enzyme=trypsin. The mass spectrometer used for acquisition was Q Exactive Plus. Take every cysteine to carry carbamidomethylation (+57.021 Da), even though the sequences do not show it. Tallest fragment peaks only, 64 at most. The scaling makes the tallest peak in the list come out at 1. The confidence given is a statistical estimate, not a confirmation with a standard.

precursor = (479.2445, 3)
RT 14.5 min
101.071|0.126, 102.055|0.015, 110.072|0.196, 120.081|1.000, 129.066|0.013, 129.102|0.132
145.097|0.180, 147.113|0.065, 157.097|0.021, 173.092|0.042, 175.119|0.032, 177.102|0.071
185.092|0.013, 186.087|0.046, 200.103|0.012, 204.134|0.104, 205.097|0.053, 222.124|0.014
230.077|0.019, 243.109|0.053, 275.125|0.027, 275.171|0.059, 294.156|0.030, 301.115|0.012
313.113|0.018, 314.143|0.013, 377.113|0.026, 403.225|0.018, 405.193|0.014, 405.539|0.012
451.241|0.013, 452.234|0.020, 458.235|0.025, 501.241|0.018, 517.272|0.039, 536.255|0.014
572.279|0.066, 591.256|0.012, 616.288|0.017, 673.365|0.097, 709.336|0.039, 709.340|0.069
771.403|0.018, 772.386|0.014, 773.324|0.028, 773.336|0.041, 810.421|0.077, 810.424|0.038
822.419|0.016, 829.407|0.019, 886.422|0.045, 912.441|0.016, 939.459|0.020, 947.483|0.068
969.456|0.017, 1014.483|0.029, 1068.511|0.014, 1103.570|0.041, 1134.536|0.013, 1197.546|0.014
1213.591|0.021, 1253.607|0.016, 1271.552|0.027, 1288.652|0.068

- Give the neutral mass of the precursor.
  From (m/z − 1.00728) × 3 we get 1434.712 Da.

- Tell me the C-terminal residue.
  Lysine (K).

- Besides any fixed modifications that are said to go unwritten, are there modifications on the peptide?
  No reportable modification.

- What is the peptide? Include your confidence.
  FGQGVHHGVNQAGK, almost certain, 99%

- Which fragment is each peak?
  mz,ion
120.081,imm. F
110.072,imm. H
129.102,y1-H2O
101.071,imm. Q
204.134,y2
673.365,y7
810.421,y8
177.102,a2
1288.652,y13
947.483,y9
572.279,b11-H2O++
147.113,y1
275.171,y3
205.097,b2
243.109,internal-NQ
186.087,internal-GQ
1103.570,y11
517.272,y5
294.156,internal-GVH
275.125,internal-HH
157.097,internal-GV
403.225,y4
129.066,internal-AG
200.103,internal-QA

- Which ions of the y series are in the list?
  y1, y2, y3, y4, y5, y7, y8, y9, y11 and y13.

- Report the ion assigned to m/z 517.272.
  m/z 517.272 is identified as y5, representing the last 5 residues (NQAGK), charge 1+.